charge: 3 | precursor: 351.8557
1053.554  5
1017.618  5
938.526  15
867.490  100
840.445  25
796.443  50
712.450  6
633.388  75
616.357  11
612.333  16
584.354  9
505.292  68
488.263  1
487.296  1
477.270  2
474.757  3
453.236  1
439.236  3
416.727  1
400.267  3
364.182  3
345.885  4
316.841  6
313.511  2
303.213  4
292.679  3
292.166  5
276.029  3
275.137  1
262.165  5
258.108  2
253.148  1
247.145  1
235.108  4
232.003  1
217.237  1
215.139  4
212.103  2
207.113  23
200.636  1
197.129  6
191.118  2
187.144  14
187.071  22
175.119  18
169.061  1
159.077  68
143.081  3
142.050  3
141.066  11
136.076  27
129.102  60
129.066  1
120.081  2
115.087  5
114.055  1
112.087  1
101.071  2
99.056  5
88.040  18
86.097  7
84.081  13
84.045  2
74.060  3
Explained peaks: {"y1 +R": 175.119, "y2 +K": 303.213, "y4 +AM": 505.292, "y4++": 253.148, "y5 +K": 633.388, "y6 +Y": 796.443, "y7 +A": 867.490, "y8 +A": 938.526, "y8+++": 313.511, "b2 +DA": 187.071, "b3 +A": 258.108, "b5++ +YK": 275.137, "y4-NH3": 488.263, "y5-NH3": 616.357, "b2-H2O": 169.061, "a1": 88.040, "a2": 159.077, "precursor": 1053.554, "int. AA-CO": 115.087, "int. AA": 143.081, "int. AY-CO": 207.113, "int. AY": 235.108, "int. YK": 292.166, "K-NH3 immonium": 84.081, "R-NH3 immonium": 112.087, "Y immonium": 136.076}
Candidate: DAAYKAMKR (prob. 99%)
Mods: none
Calculated monoisotopic mass: 1052.5437 Da
Precursor error: +1.5 ppm
Cleavages seen: 7 of 8
Likely also present: EIVKPSPKR, charge 3, m/z 351.89; its peaks: y3 400.267, y4 487.296, y5 584.354, y6 712.450

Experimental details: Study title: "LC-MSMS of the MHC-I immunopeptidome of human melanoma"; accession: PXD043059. The specimen is from Homo sapiens. The sample: extract: MHC class I immunoprecipitated peptides. The experiment did not involve protease digestion of the sample. Instrument = orbitrap.